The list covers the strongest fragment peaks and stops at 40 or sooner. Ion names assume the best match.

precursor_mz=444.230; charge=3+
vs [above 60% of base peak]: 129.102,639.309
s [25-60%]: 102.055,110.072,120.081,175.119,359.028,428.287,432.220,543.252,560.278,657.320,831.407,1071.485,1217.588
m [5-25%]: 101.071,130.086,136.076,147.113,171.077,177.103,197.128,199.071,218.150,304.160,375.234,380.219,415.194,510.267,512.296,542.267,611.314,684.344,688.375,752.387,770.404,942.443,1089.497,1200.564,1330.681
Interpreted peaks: 175.119 -> y1, 1071.485 -> y9-H2O, 102.055 -> E immonium, 1217.588 -> y10, 120.081 -> F immonium, 831.407 -> y7, 110.072 -> H immonium, 1330.681 -> precursor, 1089.497 -> y9, 1200.564 -> y10-NH3, 684.344 -> y6, 375.234 -> y3, 512.296 -> y4, 942.443 -> y8-H2O
Best match: LKEEFGDHSIR
Est. probability: 0.99
Modifications: none; Elemental formula: C58H91N17O19; Monoisotopic mass: 1329.6677 Da; Bonds covered: 7 of 10; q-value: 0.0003; Measured neutral mass: 1329.668 Da

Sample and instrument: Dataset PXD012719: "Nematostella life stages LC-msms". Material from Nematostella vectensis was analysed. Peptides were generated by digestion with trypsin. The instrument used was Q Exactive. Charge deconvolution was applied to those fragments whose charge was readable.